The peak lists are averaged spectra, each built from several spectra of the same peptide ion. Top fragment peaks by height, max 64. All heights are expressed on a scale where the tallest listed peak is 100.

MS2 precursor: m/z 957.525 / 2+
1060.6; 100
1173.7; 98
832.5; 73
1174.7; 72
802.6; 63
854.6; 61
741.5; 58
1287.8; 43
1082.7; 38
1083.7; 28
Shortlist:
  GVDLDKLLDLSQDELIK (about even)
Fragment ions: {"y7": 832.5, "y9": 1060.6, "y10": 1173.7, "b7": 741.5, "b8": 854.6, "b10": 1082.7, "b10 M+1": 1083.7, "y10 M+1": 1174.7}

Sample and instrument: The sample originates from Plasmodium falciparum. Fragmentation was done with CID. The fragment scans are low resolution (about ±0.5 m/z).